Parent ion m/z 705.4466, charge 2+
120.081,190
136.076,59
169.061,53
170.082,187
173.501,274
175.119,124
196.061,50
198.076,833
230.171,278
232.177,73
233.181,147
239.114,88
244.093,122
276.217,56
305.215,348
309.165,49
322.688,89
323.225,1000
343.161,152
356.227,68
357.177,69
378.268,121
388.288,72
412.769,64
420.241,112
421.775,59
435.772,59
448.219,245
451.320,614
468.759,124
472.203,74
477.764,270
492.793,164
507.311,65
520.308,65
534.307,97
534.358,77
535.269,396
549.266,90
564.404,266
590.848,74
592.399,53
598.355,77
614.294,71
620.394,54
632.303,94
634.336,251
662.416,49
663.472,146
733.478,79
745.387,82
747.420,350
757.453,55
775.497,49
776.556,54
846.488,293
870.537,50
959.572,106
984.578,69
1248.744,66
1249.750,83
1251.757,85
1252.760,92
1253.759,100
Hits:
#1 (tmtpro)-DDVLVIK(tmtpro), 0.99
Mods: a TMTpro tag on the N-terminus and a TMTpro tag on K7; Formula: C52[13C]14H114N10[15N]4O18; Theoretical neutral mass: 1408.8787 Da; Mass error: -0.0 ppm; Bonds covered: 6 of 6; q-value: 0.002; Protein: Translation initiation factor IF-2, mitochondrial (Mtif2, A0ABZ3NN93); Species: Rattus norvegicus; Neutral mass: 1408.879 Da; Order taken from the database: none
Annotated peaks:
cleaved tag	305.215
b1+	420.241
y1+	451.320
b2+	535.269
y2+	564.404
b3+	634.336
y3+	663.472
b4+	747.420
y4+	776.556
b5+	846.488
b6+	959.572

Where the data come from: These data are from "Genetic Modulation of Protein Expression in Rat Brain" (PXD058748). Origin (species): Rattus norvegicus. Sample details: material: whole brain. Digest: trypsin. The measurements used Orbitrap Fusion as the mass spectrometer and HCD for fragmentation.